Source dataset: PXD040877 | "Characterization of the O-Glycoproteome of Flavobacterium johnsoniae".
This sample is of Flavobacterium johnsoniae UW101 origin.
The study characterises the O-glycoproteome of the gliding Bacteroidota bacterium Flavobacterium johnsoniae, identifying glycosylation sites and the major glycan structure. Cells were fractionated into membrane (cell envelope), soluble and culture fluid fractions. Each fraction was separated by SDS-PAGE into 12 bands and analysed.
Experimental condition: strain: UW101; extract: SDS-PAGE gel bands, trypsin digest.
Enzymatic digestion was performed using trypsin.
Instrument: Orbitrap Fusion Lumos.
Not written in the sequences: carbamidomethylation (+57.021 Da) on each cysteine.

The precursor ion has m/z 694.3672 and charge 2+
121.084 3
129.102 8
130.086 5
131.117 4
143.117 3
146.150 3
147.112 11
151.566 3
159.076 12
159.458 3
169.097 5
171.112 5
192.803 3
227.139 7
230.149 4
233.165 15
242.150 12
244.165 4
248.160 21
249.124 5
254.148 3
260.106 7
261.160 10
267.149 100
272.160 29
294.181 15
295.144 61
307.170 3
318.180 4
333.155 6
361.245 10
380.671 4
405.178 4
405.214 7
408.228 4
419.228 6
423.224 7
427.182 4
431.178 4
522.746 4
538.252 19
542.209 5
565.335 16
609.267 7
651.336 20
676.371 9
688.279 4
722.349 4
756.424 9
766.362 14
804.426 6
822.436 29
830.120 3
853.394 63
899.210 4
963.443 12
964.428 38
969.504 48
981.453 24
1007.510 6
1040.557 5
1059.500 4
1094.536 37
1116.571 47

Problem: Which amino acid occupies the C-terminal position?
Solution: K, lysine.

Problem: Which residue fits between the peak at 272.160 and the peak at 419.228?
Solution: Measured gap 147.068 versus residue mass 147.068: a match to phenylalanine (F).

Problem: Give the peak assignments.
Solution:
  147.112 y1
  248.160 y2
  361.245 y3
  565.335 y5
  822.436 y7
  969.504 y8
  1116.571 y9
  159.076 b2
  272.160 b3
  419.228 b4
  129.102 y1-H2O
  130.086 y1-NH3
  230.149 y2-H2O
  676.371 y6-NH3
  804.426 y7-H2O
  254.148 b3-H2O
  244.165 a3
  318.180 int(GIF)
  333.155 int(QGF)
  405.178 int(FEQ)

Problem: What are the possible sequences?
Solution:
- TGIFFEQGFITK - 99%
Likely also present: FFLQSDIDEFK [z=2] - y2 294.181, b2 295.144, b3 408.228, y3 423.224, y4 538.252, y5 651.336, y6 766.362, y7 853.394, y8 981.453, y9 1094.536